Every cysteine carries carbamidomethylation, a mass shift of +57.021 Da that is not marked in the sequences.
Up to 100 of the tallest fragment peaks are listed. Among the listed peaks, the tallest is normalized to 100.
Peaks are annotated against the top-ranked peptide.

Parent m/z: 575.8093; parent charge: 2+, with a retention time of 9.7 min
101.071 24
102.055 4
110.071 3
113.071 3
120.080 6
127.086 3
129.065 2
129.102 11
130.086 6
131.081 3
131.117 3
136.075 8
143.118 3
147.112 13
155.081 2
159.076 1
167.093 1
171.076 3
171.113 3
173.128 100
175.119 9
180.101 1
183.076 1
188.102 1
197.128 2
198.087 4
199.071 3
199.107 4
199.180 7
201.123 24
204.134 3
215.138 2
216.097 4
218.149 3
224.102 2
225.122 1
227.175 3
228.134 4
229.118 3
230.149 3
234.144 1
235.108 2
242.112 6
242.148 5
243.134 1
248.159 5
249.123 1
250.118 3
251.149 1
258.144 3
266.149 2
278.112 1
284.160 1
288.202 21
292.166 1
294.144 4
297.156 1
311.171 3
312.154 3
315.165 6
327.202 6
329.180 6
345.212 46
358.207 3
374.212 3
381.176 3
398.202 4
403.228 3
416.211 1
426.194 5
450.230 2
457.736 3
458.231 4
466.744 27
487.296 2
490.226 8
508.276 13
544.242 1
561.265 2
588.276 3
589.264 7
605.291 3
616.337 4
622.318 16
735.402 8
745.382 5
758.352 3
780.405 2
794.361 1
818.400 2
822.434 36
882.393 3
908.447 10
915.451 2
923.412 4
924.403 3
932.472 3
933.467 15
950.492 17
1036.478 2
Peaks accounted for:
147.112  y1 +K
248.159  y2 +T
345.212  y3 +P
508.276  y4 +Y
622.318  y5 +N
735.402  y6 +I
822.434  y7 +S
950.492  y8 +Q
201.123  b2 +SL
329.180  b3 +Q
416.211  b4 +S
129.102  y1-H2O
130.086  y1-NH3
230.149  y2-H2O
327.202  y3-H2O
605.291  y5-NH3
932.472  y8-H2O
933.467  y8-NH3
466.744  y8-H2O^2
311.171  b3-H2O
312.154  b3-NH3
398.202  b4-H2O
173.128  a2
171.113  PT-CO internal
188.102  QS-CO internal
198.087  QS-H2O internal
199.107  PT internal
216.097  QS internal
228.134  IN internal
242.148  LQ internal
250.118  NY-CO internal
278.112  NY internal
297.156  SIN-H2O internal
315.165  SIN internal
101.071  imm(Q)
136.075  imm(Y)
Best candidate: SLQSINYPTK
Posterior probability: 0.99
Calculated mass: 1149.6030 Da | Share of listed intensity explained: 67% | Bonds covered: 8 of 9 | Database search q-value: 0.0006 | From protein: Eukaryotic translation initiation factor 3 subunit C (eif3C, Q54X97) | Position in protein: 443-452 | Taxon: Dictyostelium discoideum | Measured neutral mass: 1149.604 Da | Order not shown by the fragments: S1-L2

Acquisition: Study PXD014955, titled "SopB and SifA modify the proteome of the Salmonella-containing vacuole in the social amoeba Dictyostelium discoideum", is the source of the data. Species in the dataset: Dictyostelium discoideum and Salmonella enterica subsp. enterica serovar Typhimurium str. 14028S. The sample: fraction: gel slice 4. Digest: trypsin. Recorded with HCD fragmentation (instrument: Q Exactive).